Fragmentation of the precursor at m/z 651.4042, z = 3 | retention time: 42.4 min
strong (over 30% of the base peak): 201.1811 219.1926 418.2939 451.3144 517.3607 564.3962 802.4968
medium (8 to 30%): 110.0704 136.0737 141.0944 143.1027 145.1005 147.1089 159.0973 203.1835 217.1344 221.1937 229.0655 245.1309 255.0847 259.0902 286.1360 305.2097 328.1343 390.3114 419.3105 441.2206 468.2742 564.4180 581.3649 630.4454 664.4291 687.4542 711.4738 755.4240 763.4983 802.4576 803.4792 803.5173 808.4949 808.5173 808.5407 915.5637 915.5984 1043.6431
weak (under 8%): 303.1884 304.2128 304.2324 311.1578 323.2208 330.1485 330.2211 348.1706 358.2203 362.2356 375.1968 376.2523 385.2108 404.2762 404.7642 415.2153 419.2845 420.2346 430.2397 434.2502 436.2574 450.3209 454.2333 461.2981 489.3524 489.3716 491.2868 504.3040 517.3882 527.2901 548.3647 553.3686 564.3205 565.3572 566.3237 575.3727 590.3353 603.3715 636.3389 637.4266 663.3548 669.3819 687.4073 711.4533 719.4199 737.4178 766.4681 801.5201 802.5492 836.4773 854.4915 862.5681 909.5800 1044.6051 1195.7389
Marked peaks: 451.3144 (y(1) +K(itraq8)), 564.3962 (y(2) +I), 711.4738 (y(3) +F), 808.5173 (y(4) +P), 404.7642 (y(4)(2+)), 909.5800 (y(5) +T), 418.2939 (b(1) +(itraq8)-L), 517.3607 (b(2) +V), 630.4454 (b(3) +I), 802.4968 (b(5) +GD), 915.5984 (b(6) +L), 1043.6431 (b(7) +Q), 489.3716 (a(2)), 286.1360 (internal IGD), 305.2097 (whole tag)
Candidate peptides:
1. (itraq8)-LVIGDLQTPFIK(itraq8) - 50%
2. (itraq8)-LVIGDIQTPFIK(itraq8) - 50%
The I/L forms fit the peaks equally well.

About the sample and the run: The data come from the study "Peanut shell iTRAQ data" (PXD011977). Taxon: Arachis hypogaea. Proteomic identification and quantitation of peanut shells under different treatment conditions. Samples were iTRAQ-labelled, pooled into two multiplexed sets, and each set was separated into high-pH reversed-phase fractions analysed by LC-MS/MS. Sample details: run type: fraction series; material: shell; extract: high-pH reversed-phase peptide fraction; itraq channels: mixed treatment conditions. The enzyme used for digestion was trypsin. MS used: TripleTOF 5600.